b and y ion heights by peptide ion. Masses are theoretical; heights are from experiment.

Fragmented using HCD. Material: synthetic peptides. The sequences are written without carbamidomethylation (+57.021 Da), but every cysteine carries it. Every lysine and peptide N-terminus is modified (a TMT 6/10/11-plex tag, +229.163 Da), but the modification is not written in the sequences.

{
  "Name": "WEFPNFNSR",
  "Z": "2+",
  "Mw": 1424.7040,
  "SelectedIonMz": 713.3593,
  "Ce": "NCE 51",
  "mz": [175.12, 262.15, 416.25, 523.26, 545.29, 637.31, 692.36, 734.36, 789.41, 881.43, 903.46],
  "RelativeIntensity": [40, 12, 49, 5, 100, 3, 24, 7, 1, 3, 4],
  "assignment": ["y1", "y2", "b1", "y4", "b2", "y5", "b3", "y6", "b4", "y7", "b5"]
}

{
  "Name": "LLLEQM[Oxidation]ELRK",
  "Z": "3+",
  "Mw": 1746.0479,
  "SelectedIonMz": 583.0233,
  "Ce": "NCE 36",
  "mz": [266.69, 323.23, 343.25, 376.28, 387.76, 456.34, 525.30, 532.38, 569.42, 589.82, 645.46, 646.37, 686.40, 698.46, 702.91, 774.50, 826.52, 973.56, 1102.60],
  "RelativeIntensity": [4, 100, 41, 40, 13, 35, 12, 1, 35, 3, 3, 5, 2, 43, 10, 1, 16, 1, 3],
  "assignment": ["y2^2", "y3^2", "b1", "y1", "y4^2", "b2", "y6^2", "y2", "b3", "y7^2", "y3", "y8^2", "b9^2", "b4", "y9^2", "y4", "b5", "b6", "b7"]
}

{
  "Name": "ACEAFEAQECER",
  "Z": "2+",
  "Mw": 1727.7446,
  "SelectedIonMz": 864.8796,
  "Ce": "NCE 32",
  "mz": [175.12, 301.21, 304.16, 461.24, 464.19, 590.28, 593.23, 661.32, 721.29, 792.33, 808.39, 921.37, 937.43, 1008.47, 1068.44, 1136.52, 1139.48, 1265.57, 1268.52, 1425.60, 1428.55, 1554.64],
  "RelativeIntensity": [75, 64, 11, 31, 49, 68, 14, 66, 15, 78, 58, 30, 100, 53, 40, 39, 64, 44, 23, 9, 61, 34],
  "assignment": ["y1", "b1", "y2", "b2", "y3", "b3", "y4", "b4", "y5", "y6", "b5", "y7", "b6", "b7", "y8", "b8", "y9", "b9", "y10", "b10", "y11", "b11"]
}

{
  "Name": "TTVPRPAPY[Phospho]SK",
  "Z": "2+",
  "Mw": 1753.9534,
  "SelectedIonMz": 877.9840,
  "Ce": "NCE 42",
  "mz": [331.22, 376.28, 392.75, 432.27, 441.27, 463.31, 476.79, 486.24, 531.33, 612.82, 646.83, 662.35, 706.34, 712.88, 784.49, 803.39, 874.43, 881.54, 952.58, 971.48, 1224.63, 1379.69, 1424.75],
  "RelativeIntensity": [41, 39, 3, 100, 2, 24, 8, 4, 95, 24, 2, 7, 4, 3, 25, 75, 9, 5, 20, 36, 7, 3, 3],
  "assignment": ["b1", "y1", "b5^2", "b2", "b6^2", "y2", "b7^2", "y6^2", "b3", "y8^2", "b9^2", "y9^2", "y3", "y10^2", "b5", "y4", "y5", "b6", "b7", "y6", "y8", "b10", "y10"]
}

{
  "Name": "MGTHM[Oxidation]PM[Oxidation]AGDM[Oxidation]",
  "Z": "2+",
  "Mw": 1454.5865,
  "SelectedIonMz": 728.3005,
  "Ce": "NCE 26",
  "mz": [166.05, 281.08, 338.10, 402.19, 409.14, 519.28, 524.23, 559.75, 588.26, 645.78, 653.23, 656.34, 800.26, 803.37, 1047.46],
  "RelativeIntensity": [9, 4, 5, 7, 12, 5, 23, 31, 21, 78, 75, 37, 17, 100, 10],
  "assignment": ["y1", "y2", "y3", "b5^2", "y4", "b3", "b7^2", "b8^2", "b9^2", "b10^2", "y6", "b4", "y7", "b5", "b7"]
}